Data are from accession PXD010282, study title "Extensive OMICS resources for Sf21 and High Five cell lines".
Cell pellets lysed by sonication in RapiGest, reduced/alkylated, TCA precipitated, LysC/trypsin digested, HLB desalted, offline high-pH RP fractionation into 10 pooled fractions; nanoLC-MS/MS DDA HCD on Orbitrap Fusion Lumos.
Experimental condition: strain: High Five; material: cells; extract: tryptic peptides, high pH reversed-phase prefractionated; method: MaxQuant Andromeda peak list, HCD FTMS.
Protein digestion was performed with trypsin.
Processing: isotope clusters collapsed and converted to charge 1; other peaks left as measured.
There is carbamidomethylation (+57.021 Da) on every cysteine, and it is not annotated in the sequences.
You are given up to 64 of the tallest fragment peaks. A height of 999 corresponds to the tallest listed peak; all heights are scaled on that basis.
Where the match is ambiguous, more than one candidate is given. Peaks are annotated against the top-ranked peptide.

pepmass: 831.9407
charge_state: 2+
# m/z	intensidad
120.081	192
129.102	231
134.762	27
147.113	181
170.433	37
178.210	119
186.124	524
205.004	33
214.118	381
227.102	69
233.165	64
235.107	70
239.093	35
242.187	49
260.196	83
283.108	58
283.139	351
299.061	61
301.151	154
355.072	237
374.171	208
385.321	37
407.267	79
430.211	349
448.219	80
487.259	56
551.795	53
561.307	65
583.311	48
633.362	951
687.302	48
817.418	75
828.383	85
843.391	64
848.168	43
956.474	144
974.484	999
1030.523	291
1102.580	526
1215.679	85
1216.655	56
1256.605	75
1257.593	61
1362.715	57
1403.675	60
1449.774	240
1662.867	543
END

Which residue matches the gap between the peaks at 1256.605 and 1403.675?
The step is 147.070; phenylalanine (F) has residue mass 147.068 and matches it.

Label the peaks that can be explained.
147.11 [y1]; 260.20 [y2]; 407.27 [y3]; 633.36 [y5]; 974.48 [y8]; 1102.58 [y9]; 551.80 [y9 2+]; 1215.68 [y10]; 1362.72 [y11]; 1449.77 [y12]; 214.12 [b2]; 301.15 [b3]; 448.22 [b4]; 561.31 [b5]; 1030.52 [b9]; 1256.61 [b11]; 1403.68 [b12]; 129.10 [y1-H2O]; 242.19 [y2-H2O]; 956.47 [y8-H2O]; 283.14 [b3-H2O]; 430.21 [b4-H2O]; 186.12 [a2]; 1662.87 [parent]; 227.10 [int(PE)]; 235.11 [int(SF)]; 374.17 [int(PEF)]; 487.26 [int(PEFL)]; 120.08 [immonium F]

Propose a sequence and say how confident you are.
NVSFIKPEDPEFLK
Est. probability: 99%